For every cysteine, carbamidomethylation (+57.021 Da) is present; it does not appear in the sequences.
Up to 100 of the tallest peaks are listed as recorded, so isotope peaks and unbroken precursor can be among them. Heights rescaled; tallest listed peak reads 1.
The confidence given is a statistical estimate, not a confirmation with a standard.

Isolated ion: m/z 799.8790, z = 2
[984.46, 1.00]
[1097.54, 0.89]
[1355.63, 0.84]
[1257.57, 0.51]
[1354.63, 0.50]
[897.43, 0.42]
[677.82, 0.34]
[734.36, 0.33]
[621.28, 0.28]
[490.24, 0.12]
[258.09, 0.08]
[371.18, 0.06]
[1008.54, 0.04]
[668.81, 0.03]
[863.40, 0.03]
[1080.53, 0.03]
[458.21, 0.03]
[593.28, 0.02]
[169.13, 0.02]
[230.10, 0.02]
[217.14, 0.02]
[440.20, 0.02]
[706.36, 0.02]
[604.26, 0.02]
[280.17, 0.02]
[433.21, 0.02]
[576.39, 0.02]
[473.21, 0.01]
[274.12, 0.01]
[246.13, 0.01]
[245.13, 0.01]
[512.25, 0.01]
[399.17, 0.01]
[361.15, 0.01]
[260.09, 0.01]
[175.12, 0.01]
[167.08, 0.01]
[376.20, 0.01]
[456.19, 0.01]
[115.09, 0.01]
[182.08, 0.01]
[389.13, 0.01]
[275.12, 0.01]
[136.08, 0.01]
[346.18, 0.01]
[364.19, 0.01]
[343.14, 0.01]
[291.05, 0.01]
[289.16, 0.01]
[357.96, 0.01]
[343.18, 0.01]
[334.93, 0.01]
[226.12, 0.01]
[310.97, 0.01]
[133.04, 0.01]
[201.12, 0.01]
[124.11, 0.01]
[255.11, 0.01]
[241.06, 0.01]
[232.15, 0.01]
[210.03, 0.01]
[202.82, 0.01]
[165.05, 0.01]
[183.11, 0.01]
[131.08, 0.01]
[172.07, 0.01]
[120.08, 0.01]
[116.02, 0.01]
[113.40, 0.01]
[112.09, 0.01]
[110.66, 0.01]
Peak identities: 112.09: immonium R-NH3, 133.04: immonium C(cam), 136.08: immonium Y, 175.12: y(1)+, 183.11: int. LS-H2O, 201.12: int. LS, 217.14: a(2)+, 230.10: int. PC-CO, 245.13: b(2)+, 246.13: int. CL-CO, 258.09: int. PC, 274.12: int. CL, 289.16: y(2)+, 343.14: int. CLS-H2O, 346.18: int. LSY-H2O, 361.15: int. CLS, 364.19: int. LSY, 371.18: int. PCL, 376.20: y(3)+, 389.13: int. MPC, 433.21: y(4)+, 458.21: int. PCLS, 473.21: y(5)-NH3+, 490.24: y(5)+, 621.28: y(6)+, 668.81: y(12)-H2O++, 677.82: y(12)++, 734.36: y(7)+, 897.43: y(8)+, 984.46: y(9)+, 1097.54: y(10)+, 1257.57: y(11)+, 1354.63: y(12)+
Peptide: LMPCLSYLMGGSNR (confident, 99%)
Modifications: only the fixed ones | Formula: C67H111N19O20S3 | Bond coverage: 12 of 13

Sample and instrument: The enzyme used for digestion was trypsin. Data acquired on Q Exactive.